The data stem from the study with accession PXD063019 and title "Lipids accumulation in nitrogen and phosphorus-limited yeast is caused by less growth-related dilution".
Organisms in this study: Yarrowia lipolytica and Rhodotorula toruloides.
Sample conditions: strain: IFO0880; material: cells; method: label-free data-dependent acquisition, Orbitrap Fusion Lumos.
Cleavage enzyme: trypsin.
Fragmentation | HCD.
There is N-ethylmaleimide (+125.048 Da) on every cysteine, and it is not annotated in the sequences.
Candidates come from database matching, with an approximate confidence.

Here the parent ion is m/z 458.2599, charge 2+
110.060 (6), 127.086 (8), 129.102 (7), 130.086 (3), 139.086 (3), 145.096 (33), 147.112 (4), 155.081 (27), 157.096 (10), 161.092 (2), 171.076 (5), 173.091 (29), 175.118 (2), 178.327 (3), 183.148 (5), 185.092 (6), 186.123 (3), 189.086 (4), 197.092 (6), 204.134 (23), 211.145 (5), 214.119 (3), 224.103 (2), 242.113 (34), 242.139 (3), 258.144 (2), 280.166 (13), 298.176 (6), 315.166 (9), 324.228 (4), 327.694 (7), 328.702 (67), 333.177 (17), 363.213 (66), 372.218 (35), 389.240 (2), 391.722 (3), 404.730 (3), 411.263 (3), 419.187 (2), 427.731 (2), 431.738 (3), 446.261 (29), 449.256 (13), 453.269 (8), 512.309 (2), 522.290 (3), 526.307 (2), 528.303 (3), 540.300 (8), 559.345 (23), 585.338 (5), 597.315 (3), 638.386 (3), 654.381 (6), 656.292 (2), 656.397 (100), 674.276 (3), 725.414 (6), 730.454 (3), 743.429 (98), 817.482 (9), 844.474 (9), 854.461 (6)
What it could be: {"ATSPLLEGK": "99%"}
Modifications: none
Intensity explained: 86%
Backbone bonds with an ion: 8 of 8
Measured neutral mass: 914.505 Da
Ion assignments:
* 147.112 = y1 +K
* 204.134 = y2 +G
* 333.177 = y3 +E
* 446.261 = y4 +L
* 559.345 = y5 +L
* 656.397 = y6 +P
* 328.702 = y6++
* 743.429 = y7 +S
* 372.218 = y7++
* 844.474 = y8 +T
* 173.091 = b2 +AT
* 129.102 = y1-H2O
* 130.086 = y1-NH3
* 186.123 = y2-H2O
* 315.166 = y3-H2O
* 638.386 = y6-H2O
* 725.414 = y7-H2O
* 363.213 = y7-H2O++
* 155.081 = b2-H2O
* 242.113 = b3-H2O
* 145.096 = a2
* 449.256 = parent-H2O++
* 157.096 = internal SP-CO
* 161.092 = internal TS-CO
* 171.076 = internal TS-H2O
* 183.148 = internal PL-CO
* 185.092 = internal SP
* 189.086 = internal TS
* 211.145 = internal PL
* 280.166 = internal SPL-H2O
* 298.176 = internal SPL
* 324.228 = internal PLL
* 453.269 = internal PLLE